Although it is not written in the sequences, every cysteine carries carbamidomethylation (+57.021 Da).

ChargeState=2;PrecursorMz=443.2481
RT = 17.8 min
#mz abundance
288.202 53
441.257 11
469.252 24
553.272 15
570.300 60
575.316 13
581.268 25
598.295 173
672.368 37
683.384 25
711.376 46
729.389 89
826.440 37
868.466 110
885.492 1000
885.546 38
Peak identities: y(2) (288.202); y(5) (575.316); y(6) (672.368); y(7) (729.389); b(5) (469.252); b(6) (598.295); b(7) (711.376); b(6)-17 (581.268); a(5) (441.257); a(6) (570.300); a(7) (683.384); p (885.492)
Putative IDs:
  RGPSAQ[Deamidated]LR - confident, 99%
Error: -1.3 ppm; Matched intensity: 89%; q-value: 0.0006; Source protein: DUF3472 domain-containing protein (D1632_14290, A0A3M7LB49); Precursor neutral mass: 884.482 Da; Residues whose order the peaks leave open: S4-A5

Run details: Sample organism: Chryseobacterium nematophagum. Sample details: material: culture supernatant (secreted proteins); genotype: wild type; time: overnight culture; extract: TCA precipitation. Digestion of the proteins employed trypsin. MS used: timsTOF HT.